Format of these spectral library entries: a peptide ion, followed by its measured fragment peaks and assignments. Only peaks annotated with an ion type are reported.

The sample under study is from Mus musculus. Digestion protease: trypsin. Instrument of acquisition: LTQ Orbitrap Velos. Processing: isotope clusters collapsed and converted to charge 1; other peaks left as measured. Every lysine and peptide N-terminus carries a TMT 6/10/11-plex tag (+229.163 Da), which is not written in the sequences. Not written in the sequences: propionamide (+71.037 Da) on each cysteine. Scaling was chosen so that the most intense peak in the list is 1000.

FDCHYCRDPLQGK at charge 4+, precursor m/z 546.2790
Mz 101.071 i 40 annotation imm(Q)
Mz 110.072 i 173 annotation imm(H)
Mz 136.076 i 74 annotation imm(Y)
Mz 217.152 i 25 annotation y2 2+
Mz 272.669 i 24 annotation y3-NH3 2+
Mz 312.115 i 24 annotation int CH
Mz 376.281 i 33 annotation y1
Mz 433.299 i 302 annotation y2
Mz 492.268 i 441 annotation b2
Mz 544.333 i 36 annotation y3-NH3
Mz 561.357 i 227 annotation y3
Mz 666.319 i 79 annotation b3
Mz 697.791 i 23 annotation b8-NH3 2+
Mz 754.838 i 42 annotation b9 2+
Mz 758.902 i 20 annotation y10 2+
Mz 771.497 i 58 annotation y5
Mz 775.381 i 135 annotation a4
Mz 803.371 i 52 annotation b4
Mz 811.387 i 69 annotation b10 2+
Mz 1216.676 i 120 annotation y8
Mz 1379.734 i 282 annotation y9
Mz 1411.612 i 180 annotation b8
Mz 1508.666 i 58 annotation b9
Mz 1516.800 i 37 annotation y10
Mz 1593.760 i 133 annotation a10
Mz 1621.753 i 98 annotation b10
Mz 1673.819 i 32 annotation y11-NH3
Mz 1690.843 i 248 annotation y11
Mz 1749.814 i 60 annotation b11
Mz 2182.103 i 1000 annotation precursor
Match probability: 0.99

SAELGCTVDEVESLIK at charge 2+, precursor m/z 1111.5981
Mz 173.129 i 32 annotation int TV-CO
Mz 201.125 i 35 annotation int TV
Mz 230.171 i 948 annotation intact tag
Mz 245.079 i 56 annotation int DE
Mz 289.208 i 104 annotation a1
Mz 316.152 i 65 annotation int TVD
Mz 317.204 i 260 annotation b1
Mz 360.245 i 136 annotation a2
Mz 376.277 i 822 annotation y1
Mz 388.240 i 276 annotation b2
Mz 489.290 i 232 annotation a3
Mz 489.361 i 345 annotation y2
Mz 517.283 i 1000 annotation b3
Mz 630.369 i 364 annotation b4
Mz 687.391 i 320 annotation b5
Mz 689.478 i 314 annotation y4
Mz 818.522 i 172 annotation y5
Mz 833.445 i 247 annotation a6
Mz 861.440 i 281 annotation b6
Mz 917.591 i 74 annotation y6
Mz 944.480 i 45 annotation b7-H2O
Mz 962.482 i 141 annotation b7
Mz 1046.628 i 201 annotation y7
Mz 1061.560 i 124 annotation b8
Mz 1103.088 i 69 annotation precursor-NH3 2+
Mz 1161.650 i 141 annotation y8
Mz 1176.581 i 400 annotation b9
Mz 1305.616 i 209 annotation b10
Mz 1361.778 i 63 annotation y10
Mz 1404.681 i 101 annotation b11
Mz 1592.861 i 64 annotation y12
Mz 1620.777 i 64 annotation b13
Mz 2222.205 i 478 annotation precursor
Match probability: 0.99

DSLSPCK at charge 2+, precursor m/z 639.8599
Mz 230.171 i 923 annotation intact tag
Mz 345.199 i 355 annotation b1
Mz 376.277 i 321 annotation y1
Mz 404.237 i 110 annotation a2
Mz 432.231 i 311 annotation b2
Mz 517.319 i 161 annotation a3
Mz 545.313 i 368 annotation b3
Mz 550.321 i 106 annotation y2
Mz 604.351 i 166 annotation a4
Mz 614.337 i 45 annotation b4-H2O
Mz 630.856 i 47 annotation precursor-H2O 2+
Mz 631.349 i 42 annotation precursor-NH3 2+
Mz 632.349 i 544 annotation b4
Mz 647.377 i 743 annotation y3
Mz 734.408 i 320 annotation y4
Mz 847.487 i 48 annotation y5
Mz 934.526 i 174 annotation y6
Mz 1278.717 i 1000 annotation precursor
Match probability: 0.99

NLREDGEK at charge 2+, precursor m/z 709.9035
Mz 230.171 i 318 annotation intact tag
Mz 344.214 i 50 annotation b1
Mz 376.278 i 64 annotation y1
Mz 429.238 i 36 annotation b5 2+
Mz 457.297 i 27 annotation b2
Mz 562.342 i 157 annotation y3
Mz 613.397 i 34 annotation b3
Mz 677.368 i 29 annotation y4
Mz 725.412 i 22 annotation b4-NH3
Mz 742.438 i 34 annotation b4
Mz 806.410 i 35 annotation y5
Mz 840.443 i 79 annotation b5-NH3
Mz 857.472 i 209 annotation b5
Mz 914.503 i 15 annotation b6
Mz 1026.504 i 37 annotation b7-NH3
Mz 1043.544 i 42 annotation b7
Mz 1418.803 i 1000 annotation precursor
Match probability: 0.99